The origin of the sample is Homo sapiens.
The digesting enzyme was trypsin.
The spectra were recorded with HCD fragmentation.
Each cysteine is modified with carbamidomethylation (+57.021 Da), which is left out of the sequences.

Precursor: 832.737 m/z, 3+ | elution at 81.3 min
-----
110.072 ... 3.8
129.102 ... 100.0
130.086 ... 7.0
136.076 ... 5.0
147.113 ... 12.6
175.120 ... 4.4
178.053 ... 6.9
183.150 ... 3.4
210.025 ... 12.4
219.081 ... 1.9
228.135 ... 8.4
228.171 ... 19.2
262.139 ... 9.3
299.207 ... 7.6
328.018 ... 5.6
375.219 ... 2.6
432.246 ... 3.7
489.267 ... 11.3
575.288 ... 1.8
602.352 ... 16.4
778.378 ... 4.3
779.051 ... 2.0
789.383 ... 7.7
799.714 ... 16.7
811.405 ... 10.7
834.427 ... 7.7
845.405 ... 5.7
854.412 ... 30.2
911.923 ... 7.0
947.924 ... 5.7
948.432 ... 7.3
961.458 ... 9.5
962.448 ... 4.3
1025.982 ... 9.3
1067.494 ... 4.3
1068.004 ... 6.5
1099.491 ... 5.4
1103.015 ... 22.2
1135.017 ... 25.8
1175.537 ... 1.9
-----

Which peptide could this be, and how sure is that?
VKAM(ox)EVDERPTEQYSDIGGLDK
ID confidence: 0.99

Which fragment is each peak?
y1-H2O 129.102
y1-NH3 130.086
immonium Y 136.076
y1 147.113
int. AM(ox) 219.081
int. IGG 228.135
b2 228.171
y2 262.139
b3 299.207
y3 375.219
y4 432.246
y5 489.267
b5 575.288
y6 602.352
b7 789.383
y21³⁺ 799.714
precursor-CH4SO³⁺ 811.405
y15-H2O²⁺ 845.405
y15²⁺ 854.412
y16²⁺ 911.923
b16²⁺ 947.924
b16²⁺+i 948.432
y17²⁺ 961.458
y18²⁺ 1025.982
y19-CH4SO²⁺ 1067.494
y19-CH4SO²⁺+i 1068.004
y19²⁺ 1099.491
y20-CH4SO²⁺ 1103.015
y20²⁺ 1135.017
b21²⁺ 1175.537